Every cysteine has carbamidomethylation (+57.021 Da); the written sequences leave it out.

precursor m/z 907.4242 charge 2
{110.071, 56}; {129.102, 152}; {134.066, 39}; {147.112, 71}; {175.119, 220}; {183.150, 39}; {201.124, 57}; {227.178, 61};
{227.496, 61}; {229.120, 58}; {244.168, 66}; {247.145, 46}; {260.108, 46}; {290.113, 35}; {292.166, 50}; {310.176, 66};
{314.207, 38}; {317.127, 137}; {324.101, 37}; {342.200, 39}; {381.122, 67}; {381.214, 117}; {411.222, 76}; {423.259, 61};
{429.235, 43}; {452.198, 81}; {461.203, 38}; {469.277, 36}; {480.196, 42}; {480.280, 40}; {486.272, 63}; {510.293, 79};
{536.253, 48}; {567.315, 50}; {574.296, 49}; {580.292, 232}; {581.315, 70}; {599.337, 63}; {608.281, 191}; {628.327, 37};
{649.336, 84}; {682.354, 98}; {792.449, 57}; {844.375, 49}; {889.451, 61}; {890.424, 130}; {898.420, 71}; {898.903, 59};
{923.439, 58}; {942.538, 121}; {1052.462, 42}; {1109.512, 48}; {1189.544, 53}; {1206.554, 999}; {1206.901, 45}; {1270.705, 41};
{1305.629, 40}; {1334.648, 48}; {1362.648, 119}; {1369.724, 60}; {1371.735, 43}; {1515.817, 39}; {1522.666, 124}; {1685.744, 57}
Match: KYCGVPGEYWLGNDR [very strong, 99%]
Modifications: only the fixed ones | Monoisotopic mass: 1812.8254 Da | Cleavages seen: 10 of 14 | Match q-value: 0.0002 | From protein: Fibrinogen beta chain (FGB, P02676) | Position in protein: 291-305
Peaks accounted for: 1206.554 = y10, 580.292 = a5, 175.119 = y1, 608.281 = b5, 317.127 = internal CGV, 1522.666 = y13, 1362.648 = y12, 452.198 = b3, 898.420 = precursor-H2O 2+, 381.122 = internal YCG, 898.903 = precursor-NH3 2+, 923.439 = y7, 1685.744 = y14, 1189.544 = y10-NH3, 292.166 = b2, 574.296 = y5, 1109.512 = y9, 480.196 = internal YCGV, 1305.629 = y11, 461.203 = y4, 324.101 = internal YC

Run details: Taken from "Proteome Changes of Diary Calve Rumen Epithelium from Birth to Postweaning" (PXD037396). Species of origin: Bos taurus. Conditions of this sample: strain: Holstein; material: rumen epithelium. Enzyme used for proteolysis: trypsin. Instrument = Q Exactive HF; fragmentation = HCD.